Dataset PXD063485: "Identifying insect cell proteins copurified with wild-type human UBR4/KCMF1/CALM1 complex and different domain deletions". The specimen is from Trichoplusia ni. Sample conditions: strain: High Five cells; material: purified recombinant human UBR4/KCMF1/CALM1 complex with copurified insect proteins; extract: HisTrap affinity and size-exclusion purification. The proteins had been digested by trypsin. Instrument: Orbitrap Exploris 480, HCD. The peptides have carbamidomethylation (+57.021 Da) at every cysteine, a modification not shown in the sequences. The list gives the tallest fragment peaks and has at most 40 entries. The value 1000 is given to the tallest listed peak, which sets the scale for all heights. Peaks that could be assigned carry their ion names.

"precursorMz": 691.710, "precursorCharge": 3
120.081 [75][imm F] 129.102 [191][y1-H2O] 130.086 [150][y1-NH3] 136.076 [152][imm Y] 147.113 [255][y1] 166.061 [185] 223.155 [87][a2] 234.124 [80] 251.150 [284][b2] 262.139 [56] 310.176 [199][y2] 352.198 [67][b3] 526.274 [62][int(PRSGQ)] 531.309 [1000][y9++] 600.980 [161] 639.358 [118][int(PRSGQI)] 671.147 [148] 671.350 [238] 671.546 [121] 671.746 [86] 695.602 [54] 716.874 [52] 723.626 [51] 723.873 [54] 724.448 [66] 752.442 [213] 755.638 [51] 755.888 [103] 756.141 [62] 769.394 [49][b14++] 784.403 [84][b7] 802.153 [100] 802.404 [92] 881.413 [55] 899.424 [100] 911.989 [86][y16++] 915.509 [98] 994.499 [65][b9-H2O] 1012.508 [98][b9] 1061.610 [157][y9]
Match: IHTDFGIIDPRSGQILYK, 90%
Formula: C95H149N25O27 | Calculated mass: 2072.1055 Da | Bonds covered: 7 of 17 | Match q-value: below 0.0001 | Organism: Trichoplusia ni | Residues whose order the peaks leave open: I1-H2, D4-I7, I8-D9, P10-Q14